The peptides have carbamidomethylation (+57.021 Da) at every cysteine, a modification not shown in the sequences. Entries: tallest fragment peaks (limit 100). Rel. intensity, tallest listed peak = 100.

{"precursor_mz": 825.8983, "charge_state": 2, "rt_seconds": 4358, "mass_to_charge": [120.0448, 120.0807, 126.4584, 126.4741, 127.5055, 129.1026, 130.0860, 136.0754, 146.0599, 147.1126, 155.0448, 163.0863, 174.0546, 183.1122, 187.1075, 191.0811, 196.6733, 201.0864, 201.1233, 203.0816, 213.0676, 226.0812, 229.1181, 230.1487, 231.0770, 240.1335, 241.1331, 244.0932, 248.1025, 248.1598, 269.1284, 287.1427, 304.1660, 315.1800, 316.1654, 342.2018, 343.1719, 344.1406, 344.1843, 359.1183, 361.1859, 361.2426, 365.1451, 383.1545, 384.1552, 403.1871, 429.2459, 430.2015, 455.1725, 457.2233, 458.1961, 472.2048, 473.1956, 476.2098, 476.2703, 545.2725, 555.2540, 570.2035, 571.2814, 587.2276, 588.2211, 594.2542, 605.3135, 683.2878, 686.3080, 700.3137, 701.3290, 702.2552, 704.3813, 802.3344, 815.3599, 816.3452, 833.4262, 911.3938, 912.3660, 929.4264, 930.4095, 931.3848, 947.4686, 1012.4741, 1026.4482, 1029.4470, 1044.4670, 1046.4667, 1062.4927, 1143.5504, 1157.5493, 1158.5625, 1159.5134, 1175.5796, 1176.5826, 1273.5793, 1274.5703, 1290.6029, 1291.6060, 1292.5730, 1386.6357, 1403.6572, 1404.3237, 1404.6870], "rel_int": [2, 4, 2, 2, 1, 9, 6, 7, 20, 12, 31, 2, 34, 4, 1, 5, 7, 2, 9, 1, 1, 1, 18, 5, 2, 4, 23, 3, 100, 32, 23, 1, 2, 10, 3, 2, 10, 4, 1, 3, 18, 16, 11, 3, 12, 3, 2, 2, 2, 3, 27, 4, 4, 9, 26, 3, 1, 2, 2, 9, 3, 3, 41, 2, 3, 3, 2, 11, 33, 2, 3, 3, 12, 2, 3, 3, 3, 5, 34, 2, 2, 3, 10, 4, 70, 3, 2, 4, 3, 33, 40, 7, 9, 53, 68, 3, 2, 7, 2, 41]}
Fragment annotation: {"y1": 147.1126, "y2": 248.1598, "y3": 361.2426, "y4": 476.2703, "y5": 605.3135, "y6": 704.3813, "y7": 833.4262, "y8": 947.4686, "y9": 1062.4927, "y10": 1175.5796, "y11": 1290.6029, "b2": 248.1025, "b3": 361.1859, "b4": 476.2098, "y1-H2O": 129.1026, "y1-NH3": 130.0860, "y2-H2O": 230.1487, "y11-NH3": 1273.5793, "b3-H2O": 343.1719, "b5-H2O": 571.2814, "b6-H2O": 686.3080, "b9-NH3": 1029.4470, "int LD-CO": 201.1233, "int NE-H2O": 226.0812, "int LD": 229.1181, "int NE": 244.0932, "int W[Trp->Kynurenin]L": 304.1660, "int LDL": 342.2018, "int DNE": 359.1183, "int LDNE": 472.2048, "y10 isotope": 1176.5826, "y11 isotope": 1291.6060}
Candidates:
- GW[Trp->Kynurenin]LDLDNEVEDITK (90%)
Explained intensity: 62% | Taxon: Sordaria macrospora | Measured neutral mass: 1649.782 Da

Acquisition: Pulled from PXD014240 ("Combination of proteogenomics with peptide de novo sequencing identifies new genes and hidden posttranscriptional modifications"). The sample material stems from Sordaria macrospora. Experimental condition: strain: R19027 (wild type); genotype: wild type; genome: PRJNA391581; material: mycelium; time: 7 days; medium: BMM liquid medium; method: trypsin digestion, pH 8. Protease for the digest: trypsin.